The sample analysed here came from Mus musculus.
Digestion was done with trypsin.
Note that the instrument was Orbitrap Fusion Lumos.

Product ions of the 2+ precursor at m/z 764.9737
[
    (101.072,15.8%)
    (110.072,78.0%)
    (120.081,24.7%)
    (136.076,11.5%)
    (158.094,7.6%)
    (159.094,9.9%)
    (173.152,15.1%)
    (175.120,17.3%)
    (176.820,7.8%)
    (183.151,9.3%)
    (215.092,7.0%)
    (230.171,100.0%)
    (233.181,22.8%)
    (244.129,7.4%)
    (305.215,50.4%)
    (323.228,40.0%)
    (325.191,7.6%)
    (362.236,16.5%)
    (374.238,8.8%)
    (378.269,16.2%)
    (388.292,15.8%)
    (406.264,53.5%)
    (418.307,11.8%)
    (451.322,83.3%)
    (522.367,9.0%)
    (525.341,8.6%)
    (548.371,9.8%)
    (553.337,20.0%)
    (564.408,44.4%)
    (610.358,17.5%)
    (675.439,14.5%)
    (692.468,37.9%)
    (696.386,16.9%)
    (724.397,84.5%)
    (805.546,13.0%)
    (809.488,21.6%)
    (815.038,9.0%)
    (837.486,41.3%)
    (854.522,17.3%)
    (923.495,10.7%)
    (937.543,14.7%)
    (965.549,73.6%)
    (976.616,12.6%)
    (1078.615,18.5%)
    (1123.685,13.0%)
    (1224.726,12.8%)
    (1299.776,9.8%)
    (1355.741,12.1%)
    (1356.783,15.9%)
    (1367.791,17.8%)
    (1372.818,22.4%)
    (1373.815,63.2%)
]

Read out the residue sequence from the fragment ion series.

The precursor m/z of 764.9737 at charge 2+ translates to a neutral mass of 1527.933 Da.

y series, C-terminal end first, starting from the mass of water plus a proton (19.018):
y1 451.322: +432.304 = K(+304.21)
y2 564.408: +113.086 = L/I
y3 692.468: +128.060 = Q
y4 805.546: +113.078 = L/I
y6 976.616: +171.070 = a gap that fits G + N (order open)
y7 1123.685: +147.069 = F
From the last y ion to the whole peptide (MH+): 405.26 = T with the terminal +304.21

b ladder from the N-terminus, baseline proton = 1.007:
b1 406.264: +405.257 = T with the terminal +304.21
b2 553.337: +147.073 = F
b3 610.358: +57.021 = G
b4 724.397: +114.039 = N
b5 837.486: +113.089 = L/I
b6 965.549: +128.063 = Q
b7 1078.615: +113.066 = L/I
From: last b ion; to: whole peptide (MH+ - H2O); difference: 432.31 = K(+304.21)

[+304.2071]-TFGNLQLK[+304.2071], calculated mass 1527.927 Da, is the peptide that was matched. The mass differences alone cannot distinguish L from I.

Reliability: 0.99
Identified fragments: Imm-Q = 101.072; Imm-F = 120.081; intact tag = 305.215; a1 = 378.269; b1 = 406.264; y1 = 451.322; a2 = 525.341; b2 = 553.337; y2 = 564.408; b3 = 610.358; y3-NH3 = 675.439; y3 = 692.468; b4 = 724.397; y4 = 805.546; a5 = 809.488; b5 = 837.486; a6 = 937.543; b6 = 965.549; y6 = 976.616; b7 = 1078.615; y7 = 1123.685